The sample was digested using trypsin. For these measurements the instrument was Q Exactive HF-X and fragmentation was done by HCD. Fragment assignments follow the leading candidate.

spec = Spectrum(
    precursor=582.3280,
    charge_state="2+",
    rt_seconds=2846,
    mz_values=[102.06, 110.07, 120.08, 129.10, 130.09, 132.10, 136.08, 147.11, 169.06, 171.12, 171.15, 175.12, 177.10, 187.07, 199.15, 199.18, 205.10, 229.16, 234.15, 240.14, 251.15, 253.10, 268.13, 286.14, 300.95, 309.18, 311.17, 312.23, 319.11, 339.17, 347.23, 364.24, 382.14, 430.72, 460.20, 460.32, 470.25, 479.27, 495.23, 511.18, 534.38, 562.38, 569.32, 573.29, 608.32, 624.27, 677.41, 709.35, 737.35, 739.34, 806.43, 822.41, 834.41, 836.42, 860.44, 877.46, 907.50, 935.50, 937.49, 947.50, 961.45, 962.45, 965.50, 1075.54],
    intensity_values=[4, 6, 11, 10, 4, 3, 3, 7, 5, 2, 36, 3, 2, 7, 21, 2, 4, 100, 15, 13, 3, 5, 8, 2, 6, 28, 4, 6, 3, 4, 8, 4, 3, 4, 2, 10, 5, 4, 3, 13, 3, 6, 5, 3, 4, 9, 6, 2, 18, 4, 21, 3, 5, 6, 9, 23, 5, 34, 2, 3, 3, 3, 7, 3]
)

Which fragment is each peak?
y1 +L	132.10
y2 +P	229.16
y6	739.34
y8 +IL	965.50
b2 +VV	199.15
b3 +I	312.23
b5 +LH	562.38
b6 +D	677.41
b8 +EE	935.50
y7-H2O	834.41
y8-H2O	947.50
a2	171.15
a5	534.38
a8	907.50
int(LH)	251.15
int(HD)	253.10
int(ILH)	364.24
int(HDE)	382.14
int(HDEE)	511.18
imm(E)	102.06
imm(H)	110.07

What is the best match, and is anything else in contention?
1. VVILHDEEPL [firm]

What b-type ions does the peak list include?
b2, b3, b5, b6 and b8.

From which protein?
Zinc-type alcohol dehydrogenase-like protein (KII88_06370, A0AB35FZQ7, Leuconostoc gelidum), residues 347 to 356 (not unique: other genes encoding it, 2).

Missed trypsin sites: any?
Zero missed sites.

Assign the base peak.
Ion: y2. m/z: 229.16. Corresponds to the last 2 residues (PL), charge 1+.